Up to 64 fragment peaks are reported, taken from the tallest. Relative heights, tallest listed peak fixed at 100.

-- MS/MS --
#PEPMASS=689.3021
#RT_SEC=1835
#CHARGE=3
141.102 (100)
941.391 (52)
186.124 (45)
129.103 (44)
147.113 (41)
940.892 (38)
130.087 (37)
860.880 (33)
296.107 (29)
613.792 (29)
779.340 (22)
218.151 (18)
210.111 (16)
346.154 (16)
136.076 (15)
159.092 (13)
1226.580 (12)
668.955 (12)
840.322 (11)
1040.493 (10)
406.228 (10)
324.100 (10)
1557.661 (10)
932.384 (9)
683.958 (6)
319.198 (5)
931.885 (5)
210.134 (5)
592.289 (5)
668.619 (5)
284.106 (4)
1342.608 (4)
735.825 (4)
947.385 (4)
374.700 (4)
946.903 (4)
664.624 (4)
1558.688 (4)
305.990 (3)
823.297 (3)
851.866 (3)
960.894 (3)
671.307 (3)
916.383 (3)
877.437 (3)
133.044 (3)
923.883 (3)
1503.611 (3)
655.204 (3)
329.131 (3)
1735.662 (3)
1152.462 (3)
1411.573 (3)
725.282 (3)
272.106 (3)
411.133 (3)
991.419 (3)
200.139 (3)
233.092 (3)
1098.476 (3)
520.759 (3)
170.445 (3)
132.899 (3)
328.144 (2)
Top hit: [Carbamidomethyl]-KC[Carbamidomethyl]YSEDWYERGESTAK (more likely than not, 75%) or K[Carbamidomethyl]C[Carbamidomethyl]YSEDWYERGESTAK (less likely, 15%)
Source protein: Uncharacterized protein (CD630_15810, Q186D6)
Organism: Clostridioides difficile
Precursor neutral mass: 2064.884 Da
Annotation (top candidate):
129.103  y1-H2O
130.087  y1-NH3
133.044  C(cam) immonium
136.076  Y immonium
147.113  y1
159.092  W immonium
186.124  b1
200.139  y2-H2O
218.151  y2
296.107  internal-C[Carbamidomethyl]Y-CO
319.198  y3
324.100  internal-C[Carbamidomethyl]Y
328.144  b2-H2O
329.131  b2-NH3
346.154  b2
374.700  y7++
406.228  y4
411.133  internal-C[Carbamidomethyl]YS
520.759  y9++
592.289  y6
613.792  y10++
671.307  y11++
725.282  b5
735.825  y12++
779.340  y13++
823.297  b6-NH3
840.322  b6
851.866  y14-H2O++
860.880  y14++
877.437  y8
916.383  b14-NH3++
931.885  y15-H2O++
932.384  y15-NH3++
940.892  y15++
941.391  y15++ isotope
1040.493  y9
1226.580  y10
1557.661  y13

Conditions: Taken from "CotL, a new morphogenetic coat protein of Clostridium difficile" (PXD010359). organism=Clostridioides difficile 630. Recorded for this sample: strain: 630; material: spores; extract: total spore proteins, urea 8 M. Digestion was done with trypsin. The mass spectrometer used was Q Exactive HF, with HCD as the fragmentation method.